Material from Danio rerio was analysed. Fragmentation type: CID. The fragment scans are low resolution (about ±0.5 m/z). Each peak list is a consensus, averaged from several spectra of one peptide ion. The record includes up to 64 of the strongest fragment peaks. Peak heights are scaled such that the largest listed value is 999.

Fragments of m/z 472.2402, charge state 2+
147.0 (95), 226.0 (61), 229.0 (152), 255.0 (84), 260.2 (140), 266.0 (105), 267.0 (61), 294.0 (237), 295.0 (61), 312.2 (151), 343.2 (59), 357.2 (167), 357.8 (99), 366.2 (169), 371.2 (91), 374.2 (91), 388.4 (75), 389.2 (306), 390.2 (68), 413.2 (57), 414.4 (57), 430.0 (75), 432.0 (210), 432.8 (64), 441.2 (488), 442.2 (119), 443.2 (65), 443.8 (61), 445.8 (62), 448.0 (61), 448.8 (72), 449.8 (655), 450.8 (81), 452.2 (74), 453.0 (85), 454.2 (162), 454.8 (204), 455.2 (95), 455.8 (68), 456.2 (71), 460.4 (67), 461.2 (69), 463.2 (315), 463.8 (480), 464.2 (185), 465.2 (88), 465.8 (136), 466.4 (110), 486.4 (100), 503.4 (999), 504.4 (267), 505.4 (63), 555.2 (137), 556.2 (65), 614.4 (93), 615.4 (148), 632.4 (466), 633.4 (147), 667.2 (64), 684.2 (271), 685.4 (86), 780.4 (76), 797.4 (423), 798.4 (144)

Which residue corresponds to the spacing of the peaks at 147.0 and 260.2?
Gap 113.2: leucine or isoleucine (L/I), residue mass 113.1.

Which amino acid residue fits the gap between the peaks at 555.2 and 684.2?
It works out to 129.0, which fits glutamate (E) (residue mass 129.0).

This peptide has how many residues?
Residue count: 8.

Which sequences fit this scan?
Q(pyro)TVENELK (confident, 99%)

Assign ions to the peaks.
y1 (147.0), y2 (260.2), b3 (312.2), y6(2+) (366.2), y3-18 (371.2), y3 (389.2), y3 13C (390.2), a4 (413.2), b4 (441.2), b4 13C (442.2), prec-18(2+) (463.2), y4 (503.4), y4 13C (504.4), b5 (555.2), b5 13C (556.2), y5 (632.4), y5 13C (633.4), b6-17 (667.2), b6 (684.2), b7-17 (780.4), b7 (797.4), b7 13C (798.4)

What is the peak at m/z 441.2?
m/z 441.2: b4, the first 4 residues (QTVE), charge 1+.

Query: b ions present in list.
b3, b4, b5, b6 and b7.

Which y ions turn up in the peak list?
y1, y2, y3, y4, y5 and y6.

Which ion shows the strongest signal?
The peak at m/z 503.4 comes from y4, that is, the last 4 residues (NELK), charge 1+.